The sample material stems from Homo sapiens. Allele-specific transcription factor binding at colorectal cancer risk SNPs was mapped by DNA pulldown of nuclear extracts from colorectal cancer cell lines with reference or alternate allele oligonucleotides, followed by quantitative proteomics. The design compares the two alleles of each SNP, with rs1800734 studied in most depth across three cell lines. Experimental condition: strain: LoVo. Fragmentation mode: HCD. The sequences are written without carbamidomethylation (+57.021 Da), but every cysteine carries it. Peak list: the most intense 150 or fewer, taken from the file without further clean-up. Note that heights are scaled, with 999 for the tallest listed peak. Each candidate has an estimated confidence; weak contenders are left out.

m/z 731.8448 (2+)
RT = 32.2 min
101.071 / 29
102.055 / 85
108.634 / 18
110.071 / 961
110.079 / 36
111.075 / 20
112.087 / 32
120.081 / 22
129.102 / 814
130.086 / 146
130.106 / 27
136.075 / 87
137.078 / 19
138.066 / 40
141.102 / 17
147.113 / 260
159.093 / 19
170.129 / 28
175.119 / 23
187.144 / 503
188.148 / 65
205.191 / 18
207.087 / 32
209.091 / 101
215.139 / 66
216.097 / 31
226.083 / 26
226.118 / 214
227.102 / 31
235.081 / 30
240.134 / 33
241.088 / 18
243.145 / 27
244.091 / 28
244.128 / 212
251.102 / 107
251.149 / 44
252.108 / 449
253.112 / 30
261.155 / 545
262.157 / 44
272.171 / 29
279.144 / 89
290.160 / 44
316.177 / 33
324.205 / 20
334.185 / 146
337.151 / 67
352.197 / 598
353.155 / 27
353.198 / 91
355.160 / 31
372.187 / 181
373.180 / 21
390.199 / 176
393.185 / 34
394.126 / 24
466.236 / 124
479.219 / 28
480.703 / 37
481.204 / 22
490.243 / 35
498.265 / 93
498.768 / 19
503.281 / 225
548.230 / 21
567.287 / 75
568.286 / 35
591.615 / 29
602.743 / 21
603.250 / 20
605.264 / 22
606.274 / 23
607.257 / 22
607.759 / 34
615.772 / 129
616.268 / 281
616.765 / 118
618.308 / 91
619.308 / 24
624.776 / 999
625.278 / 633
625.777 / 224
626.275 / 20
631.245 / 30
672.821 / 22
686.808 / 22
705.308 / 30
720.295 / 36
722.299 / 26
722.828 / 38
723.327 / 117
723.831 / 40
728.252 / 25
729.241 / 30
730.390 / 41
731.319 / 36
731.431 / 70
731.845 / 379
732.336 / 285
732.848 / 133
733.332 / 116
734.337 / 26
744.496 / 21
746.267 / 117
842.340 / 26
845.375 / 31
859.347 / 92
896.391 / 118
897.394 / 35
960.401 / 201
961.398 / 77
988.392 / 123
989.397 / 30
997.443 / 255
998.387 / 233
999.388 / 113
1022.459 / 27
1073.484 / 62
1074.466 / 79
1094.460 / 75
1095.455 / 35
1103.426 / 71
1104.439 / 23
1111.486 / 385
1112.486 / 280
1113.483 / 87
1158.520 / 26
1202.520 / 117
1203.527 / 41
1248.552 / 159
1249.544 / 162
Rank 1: TIHNTYDDIENK (99%)
Calculated mass: 1461.6736 Da; Share of listed intensity explained: 75%; Cleavages seen: 9 of 11; Source protein: rRNA N(6)-adenosine-methyltransferase METTL5 (METTL5, Q9NRN9); Observed mass: 1461.675 Da; Order not shown by the fragments: T1-I2, Y6-D7
Interpreted peaks: y1 147.113, y2 261.155, y3 390.199, y4 503.281, y5 618.308, y7 896.391, y8 997.443, y9 1111.486, y10 1248.552, y10^2 624.776, b2 215.139, b3 352.197, b4 466.236, b5 567.287, b7 845.375, b8 960.401, b8^2 480.703, b9 1073.484, b10 1202.520, y1-18 129.102, y1-17 130.086, y2-18 243.145, y2-17 244.128, y3-18 372.187, y9-17 1094.460, y10-18^2 615.772, y10-17^2 616.268, b3-18 334.185, a2 187.144, a3 324.205, precursor-17^2 723.327, precursor^2 731.845, internal NT 216.097, internal EN-18 226.083, internal EN 244.091, internal IH 251.149, internal HN 252.108, internal HNT 353.155, internal YDD 394.126, E immonium 102.055, H immonium 110.071, Y immonium 136.075, H immonium isotope 111.075, y1-18 isotope 130.106, Y immonium isotope 137.078, a2 isotope 188.148, internal HN isotope 253.112, y2 isotope 262.157, b3 isotope 353.198, b8^2 isotope 481.204, b5 isotope 568.286, y10-17^2 isotope 616.765, y5 isotope 619.308, y10^2 isotope 625.278, y10^2 2nd isotope 625.777, y10^2 3rd isotope 626.275, precursor-17^2 isotope 723.831, y7 isotope 897.394, b8 isotope 961.398, y9-17 isotope 1095.455, y9 isotope 1112.486, y9 2nd isotope 1113.483, b10 isotope 1203.527